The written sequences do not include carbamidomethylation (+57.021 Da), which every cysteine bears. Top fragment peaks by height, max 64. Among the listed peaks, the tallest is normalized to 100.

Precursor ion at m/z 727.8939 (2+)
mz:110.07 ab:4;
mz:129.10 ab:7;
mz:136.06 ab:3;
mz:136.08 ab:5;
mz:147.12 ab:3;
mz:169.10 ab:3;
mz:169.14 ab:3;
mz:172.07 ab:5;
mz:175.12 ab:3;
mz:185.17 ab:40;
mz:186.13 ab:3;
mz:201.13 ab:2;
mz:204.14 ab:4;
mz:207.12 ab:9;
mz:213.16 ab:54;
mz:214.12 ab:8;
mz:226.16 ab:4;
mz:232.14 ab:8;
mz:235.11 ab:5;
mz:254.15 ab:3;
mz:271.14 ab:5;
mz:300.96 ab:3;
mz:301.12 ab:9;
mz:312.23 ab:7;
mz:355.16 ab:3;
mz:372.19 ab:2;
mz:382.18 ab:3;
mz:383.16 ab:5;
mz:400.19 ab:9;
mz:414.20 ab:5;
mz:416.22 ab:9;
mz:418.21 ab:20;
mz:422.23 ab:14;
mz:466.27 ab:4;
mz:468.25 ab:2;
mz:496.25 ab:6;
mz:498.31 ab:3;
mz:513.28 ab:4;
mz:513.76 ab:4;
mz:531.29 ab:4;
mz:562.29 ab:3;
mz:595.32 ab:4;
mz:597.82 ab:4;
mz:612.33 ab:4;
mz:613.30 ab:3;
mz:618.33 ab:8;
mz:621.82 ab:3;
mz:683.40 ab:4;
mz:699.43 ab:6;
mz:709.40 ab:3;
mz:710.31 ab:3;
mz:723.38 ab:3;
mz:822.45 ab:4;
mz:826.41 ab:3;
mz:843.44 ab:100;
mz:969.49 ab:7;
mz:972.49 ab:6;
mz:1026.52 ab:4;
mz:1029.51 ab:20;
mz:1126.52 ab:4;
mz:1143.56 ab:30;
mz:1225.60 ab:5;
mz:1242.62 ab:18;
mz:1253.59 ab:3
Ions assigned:
175.12 y1 +R
232.14 y2 +G
418.21 y4 +GE
531.29 y5 +I
618.33 y6 +S
843.44 y8 +PQ
422.23 y8++
972.49 y9 +E
1029.51 y10 +G
1143.56 y11 +N
1242.62 y12 +V
621.82 y12++
213.16 b2 +LV
312.23 b3 +V
709.40 b7
1126.52 y11-NH3
1225.60 y12-NH3
613.30 y12-NH3++
466.27 b5-NH3
595.32 b6-NH3
185.17 a2
172.07 internal NG
186.13 internal VN-CO
201.13 internal SI
214.12 internal VN
271.14 internal VNG
301.12 internal NGE
355.16 internal EPQ
400.19 internal VNGE
Match: LVVNGEPQSIGEGR
Estimated confidence: 0.99
Theoretical neutral mass: 1453.7525 Da | Precursor error: +14.2 ppm | Share of listed intensity explained: 73% | Cleavages seen: 11 of 13 | Source protein: Ribonuclease 3 (rnc, A0A1D2KVZ1) | Taxon: Brochothrix thermosphacta | Measured neutral mass: 1453.773 Da | Residues the ladder does not order: L1-V2, G11-E12

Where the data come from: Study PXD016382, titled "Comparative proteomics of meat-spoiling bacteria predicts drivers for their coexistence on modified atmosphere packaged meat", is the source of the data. Sample details: material: bacterial cells; medium: meat simulation medium; time: exponential growth phase. Protein cleavage by trypsin. Fragmentation by HCD; spectra measured on Q Exactive HF-X.